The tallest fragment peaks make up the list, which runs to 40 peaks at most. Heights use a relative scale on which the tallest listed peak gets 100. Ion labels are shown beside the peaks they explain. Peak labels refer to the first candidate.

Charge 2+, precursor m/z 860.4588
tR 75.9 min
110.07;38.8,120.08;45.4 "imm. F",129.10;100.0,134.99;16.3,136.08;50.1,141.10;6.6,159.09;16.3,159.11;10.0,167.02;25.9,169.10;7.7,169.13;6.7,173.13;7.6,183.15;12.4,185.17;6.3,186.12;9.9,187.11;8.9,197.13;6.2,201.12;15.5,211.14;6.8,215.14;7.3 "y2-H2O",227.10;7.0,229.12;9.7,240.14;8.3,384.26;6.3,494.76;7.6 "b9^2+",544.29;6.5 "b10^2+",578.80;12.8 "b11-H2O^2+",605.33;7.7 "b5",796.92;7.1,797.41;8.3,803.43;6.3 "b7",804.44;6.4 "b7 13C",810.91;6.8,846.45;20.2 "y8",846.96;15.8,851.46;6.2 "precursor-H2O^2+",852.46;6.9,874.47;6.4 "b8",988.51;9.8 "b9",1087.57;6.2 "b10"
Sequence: MAFRVPTANVSVVDLT
Reliability: very likely, 90%
Competing matches: nothing close
Modifications: none
Molecular formula: C76H126N20O23S
Calculated mass: 1718.9025 Da
Error: +0.3 ppm
Intensity explained: 26%
Cleavages seen: 5 of 15
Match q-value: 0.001
Protein: Glyceraldehyde-3-phosphate dehydrogenase (GAPDH, P04406)
Protein positions: 231-246
Species: Homo sapiens
Neutral mass: 1718.903 Da
Stretches of unproven order: M1-V5, P6-T7, S11-T16

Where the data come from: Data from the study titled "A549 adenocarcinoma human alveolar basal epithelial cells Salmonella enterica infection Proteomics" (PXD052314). The study's record names Escherichia coli and Homo sapiens. Conditions of this sample: strain: A549; material: cells. No protease was added before measurement. Acquisition: HCD on Orbitrap Exploris 480.